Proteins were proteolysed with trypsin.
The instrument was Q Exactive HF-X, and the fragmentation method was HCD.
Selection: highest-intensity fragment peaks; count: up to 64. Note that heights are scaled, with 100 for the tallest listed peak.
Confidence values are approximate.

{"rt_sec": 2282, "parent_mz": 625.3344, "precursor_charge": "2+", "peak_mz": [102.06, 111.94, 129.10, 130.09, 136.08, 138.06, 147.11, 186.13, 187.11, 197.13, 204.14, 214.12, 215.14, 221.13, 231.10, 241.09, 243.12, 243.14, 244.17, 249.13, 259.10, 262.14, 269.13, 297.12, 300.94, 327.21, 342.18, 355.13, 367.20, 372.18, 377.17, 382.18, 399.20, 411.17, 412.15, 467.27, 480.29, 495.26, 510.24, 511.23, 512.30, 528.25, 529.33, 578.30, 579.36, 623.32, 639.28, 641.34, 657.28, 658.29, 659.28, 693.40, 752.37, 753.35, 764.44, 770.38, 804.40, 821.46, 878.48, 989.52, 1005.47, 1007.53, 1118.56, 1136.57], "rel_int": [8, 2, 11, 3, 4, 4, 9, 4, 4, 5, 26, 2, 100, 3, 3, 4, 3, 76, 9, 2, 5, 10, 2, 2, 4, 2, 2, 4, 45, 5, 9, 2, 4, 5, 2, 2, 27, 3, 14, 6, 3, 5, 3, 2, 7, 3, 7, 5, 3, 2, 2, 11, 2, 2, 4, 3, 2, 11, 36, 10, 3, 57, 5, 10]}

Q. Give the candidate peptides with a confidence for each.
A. LEEGGANVIYGK - very strong, 99%

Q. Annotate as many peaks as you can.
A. a2 (215.14), b2 (243.14), y10 (1007.53), y3 (367.20), y9 (878.48), y4 (480.29), y2 (204.14), y6 (693.40), y8 (821.46), y1-H2O (129.10), y11 (1136.57), y10-H2O (989.52), y1 (147.11), E immonium (102.06), y5 (579.36), EE internal (259.10), b3 (372.18), y11-H2O (1118.56), y7 (764.44), EE-H2O internal (241.09), y2-H2O (186.13), y2-NH3 (187.11), Y immonium (136.08), b8 (770.38), EE-CO internal (231.10), y10-H2O 2+ (495.26), y1-NH3 (130.09), GANV internal (342.18), NV internal (214.12), b8-NH3 (753.35), b8-H2O (752.37), NVI internal (327.21)